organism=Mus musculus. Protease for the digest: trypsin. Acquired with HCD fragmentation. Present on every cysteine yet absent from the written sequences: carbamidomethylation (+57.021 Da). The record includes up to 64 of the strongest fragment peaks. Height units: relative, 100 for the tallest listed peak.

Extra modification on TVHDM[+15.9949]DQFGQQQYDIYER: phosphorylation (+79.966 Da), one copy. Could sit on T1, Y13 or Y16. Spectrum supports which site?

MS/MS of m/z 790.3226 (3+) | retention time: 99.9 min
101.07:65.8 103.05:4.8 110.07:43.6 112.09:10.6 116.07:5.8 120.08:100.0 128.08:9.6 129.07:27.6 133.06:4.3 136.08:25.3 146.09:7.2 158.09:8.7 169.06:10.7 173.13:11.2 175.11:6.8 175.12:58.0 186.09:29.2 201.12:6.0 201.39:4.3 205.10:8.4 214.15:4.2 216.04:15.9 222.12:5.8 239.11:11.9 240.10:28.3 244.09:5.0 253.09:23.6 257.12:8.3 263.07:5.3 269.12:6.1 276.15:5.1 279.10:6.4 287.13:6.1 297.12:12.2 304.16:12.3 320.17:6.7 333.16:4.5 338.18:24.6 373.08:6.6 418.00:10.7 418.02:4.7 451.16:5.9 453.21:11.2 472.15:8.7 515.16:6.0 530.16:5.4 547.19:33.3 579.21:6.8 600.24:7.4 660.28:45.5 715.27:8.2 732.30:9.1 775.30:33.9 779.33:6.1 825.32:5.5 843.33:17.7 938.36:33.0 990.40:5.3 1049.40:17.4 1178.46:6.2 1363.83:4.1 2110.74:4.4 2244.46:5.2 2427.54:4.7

The modified residue is Y16: TVHDM[+15.9949]DQFGQQQYDIY[+79.9663]ER. Ion evidence (y3 at 547.19, y4 at 660.28 and y5 at 775.30) fits Y16, not Y13. y3 at 547.19, y4 at 660.28 and y5 at 775.30 can be explained by Y16 but not by T1.

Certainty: high, 99%
Ions assigned: 120.08: imm(F), 101.07: imm(Q), 175.12: y1, 660.28: y4, 110.07: imm(H), 775.30: y5, 547.19: y3, 938.36: y6, 186.09: int. GQ, 136.08: imm(Y), 338.18: b3, 253.09: int. HD, 843.33: b7, 1049.40: y7-NH3, 216.04: imm(Y(ph)), 304.16: y2, 173.13: a2, 453.21: b4, 112.09: imm(R-NH3), 472.15: int. DIY[+79.9663], 158.09: y1-NH3, 205.10: int. FG, 257.12: int. QQ, 715.27: b6, 600.24: b5, 320.17: b3-H2O, 373.08: int. Y[+79.9663]E, 279.10: int. YD, 287.13: y2-NH3, 779.33: b7-CH4SO, 201.12: b2, 515.16: int. HDM[+15.9949]D, 825.32: b7-H2O, 530.16: y3-NH3, 990.40: b8, 263.07: int. DM[+15.9949], 244.09: int. DQ, 333.16: int. QFG